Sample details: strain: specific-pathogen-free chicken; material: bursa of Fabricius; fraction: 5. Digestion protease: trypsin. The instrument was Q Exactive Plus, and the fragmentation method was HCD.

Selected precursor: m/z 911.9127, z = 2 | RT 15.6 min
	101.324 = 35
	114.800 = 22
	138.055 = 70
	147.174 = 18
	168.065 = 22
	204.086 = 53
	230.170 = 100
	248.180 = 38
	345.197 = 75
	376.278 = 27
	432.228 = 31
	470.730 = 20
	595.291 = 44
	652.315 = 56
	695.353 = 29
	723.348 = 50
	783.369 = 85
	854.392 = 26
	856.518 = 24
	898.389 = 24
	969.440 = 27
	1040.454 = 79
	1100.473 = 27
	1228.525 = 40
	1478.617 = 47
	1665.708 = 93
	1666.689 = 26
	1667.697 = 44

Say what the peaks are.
[(230.170, "intact tag"), (345.197, "b1"), (376.278, "y1"), (432.228, "b2"), (595.291, "b3"), (652.315, "b4"), (695.353, "a5"), (723.348, "b5"), (783.369, "y4"), (854.392, "b6"), (898.389, "y5"), (969.440, "y6"), (1040.454, "b8"), (1100.473, "y7"), (1228.525, "y9"), (1478.617, "y11")]

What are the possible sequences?
[TMT6plex]-DSYGAMADC[Carbamidomethyl]C[Carbamidomethyl]SK[TMT6plex] (firm)

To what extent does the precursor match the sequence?
The deviation from the calculated m/z of 911.9123 is +0.4 ppm.